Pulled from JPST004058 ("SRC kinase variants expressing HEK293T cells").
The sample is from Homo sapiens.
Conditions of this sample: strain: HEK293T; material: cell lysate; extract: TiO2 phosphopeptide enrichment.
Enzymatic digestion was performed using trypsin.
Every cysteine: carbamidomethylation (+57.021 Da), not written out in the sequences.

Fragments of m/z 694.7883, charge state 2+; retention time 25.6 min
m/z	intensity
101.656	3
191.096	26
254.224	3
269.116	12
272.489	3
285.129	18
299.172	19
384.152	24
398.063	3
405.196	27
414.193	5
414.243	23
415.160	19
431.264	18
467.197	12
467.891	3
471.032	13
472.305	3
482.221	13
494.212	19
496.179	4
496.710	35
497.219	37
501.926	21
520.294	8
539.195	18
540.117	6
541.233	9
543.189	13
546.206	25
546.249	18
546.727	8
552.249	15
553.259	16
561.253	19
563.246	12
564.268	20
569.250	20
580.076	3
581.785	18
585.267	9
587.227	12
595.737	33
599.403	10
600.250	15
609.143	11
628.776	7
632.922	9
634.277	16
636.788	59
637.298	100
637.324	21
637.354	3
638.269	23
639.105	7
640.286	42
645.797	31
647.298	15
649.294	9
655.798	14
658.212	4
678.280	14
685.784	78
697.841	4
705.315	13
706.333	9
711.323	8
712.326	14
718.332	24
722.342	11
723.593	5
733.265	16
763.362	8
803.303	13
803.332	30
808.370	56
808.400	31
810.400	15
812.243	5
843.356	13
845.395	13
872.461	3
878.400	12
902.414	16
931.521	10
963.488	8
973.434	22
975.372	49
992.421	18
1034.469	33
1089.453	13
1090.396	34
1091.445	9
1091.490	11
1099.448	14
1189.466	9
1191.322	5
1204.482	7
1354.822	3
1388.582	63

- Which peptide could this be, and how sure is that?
  #1 QAVDS(ph)PAASFCR: 99%

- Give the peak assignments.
  299.17: b3, 414.19: b4, 482.22: y3, 496.71: y9-H3PO4^2+, 546.25: y10-H3PO4^2+, 569.25: y4, 640.29: y5, 645.80: precursor-H3PO4^2+, 685.78: precursor-H2O^2+, 711.32: y6, 722.34: b8-H3PO4, 803.30: b8-NH3, 808.37: y7, 975.37: y8, 992.42: y9-H3PO4, 1090.40: y9, 1091.49: y10-H3PO4, 1189.47: y10

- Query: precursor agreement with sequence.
  The calculated value is m/z 694.7869, and the resulting error is +2.1 ppm.

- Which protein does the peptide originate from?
  Nucleolar protein 6 (NOL6, Q9H6R4), residues 1024 to 1035.

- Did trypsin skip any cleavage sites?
  No site was missed.